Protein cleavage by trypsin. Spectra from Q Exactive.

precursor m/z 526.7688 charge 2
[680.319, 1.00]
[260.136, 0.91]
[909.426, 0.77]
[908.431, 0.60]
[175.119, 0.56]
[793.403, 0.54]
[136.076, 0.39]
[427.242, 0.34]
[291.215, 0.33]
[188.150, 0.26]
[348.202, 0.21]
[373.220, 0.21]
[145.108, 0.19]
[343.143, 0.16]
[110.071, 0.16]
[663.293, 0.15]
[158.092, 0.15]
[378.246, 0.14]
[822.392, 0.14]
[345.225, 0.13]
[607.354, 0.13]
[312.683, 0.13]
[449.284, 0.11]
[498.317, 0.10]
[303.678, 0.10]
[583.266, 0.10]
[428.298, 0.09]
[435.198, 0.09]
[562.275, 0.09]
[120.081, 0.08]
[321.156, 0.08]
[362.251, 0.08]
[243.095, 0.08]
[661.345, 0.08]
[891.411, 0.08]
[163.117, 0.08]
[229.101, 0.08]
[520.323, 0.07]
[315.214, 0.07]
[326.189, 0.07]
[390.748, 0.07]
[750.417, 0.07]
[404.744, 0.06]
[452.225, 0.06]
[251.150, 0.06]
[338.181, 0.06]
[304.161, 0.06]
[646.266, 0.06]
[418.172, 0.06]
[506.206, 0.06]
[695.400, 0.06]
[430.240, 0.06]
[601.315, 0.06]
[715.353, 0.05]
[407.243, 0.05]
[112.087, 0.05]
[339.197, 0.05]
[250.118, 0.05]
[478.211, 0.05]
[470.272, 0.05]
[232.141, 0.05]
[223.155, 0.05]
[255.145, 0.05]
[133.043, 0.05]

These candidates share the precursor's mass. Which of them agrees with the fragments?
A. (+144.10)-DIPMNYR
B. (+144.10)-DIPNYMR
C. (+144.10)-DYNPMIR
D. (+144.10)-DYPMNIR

A: (+144.10)-DIPMNYR. Ion matches (b and y): 11 for A, 7 for B, 3 for C and 3 for D.

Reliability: 99%
Peak assignments: 112.087 = immonium R-NH3, 136.076 = immonium Y, 145.108 = tag ion, 158.092 = y1-NH3, 175.119 = y1, 229.101 = int(PM), 232.141 = a1, 260.136 = b1, 321.156 = y2-NH3, 338.181 = y2, 343.143 = int(PMN), 345.225 = a2, 373.220 = b2, 435.198 = y3-NH3, 452.225 = y3, 470.272 = b3, 506.206 = int(PMNY), 583.266 = y4, 601.315 = b4, 663.293 = y5-NH3, 680.319 = y5, 715.353 = b5, 793.403 = y6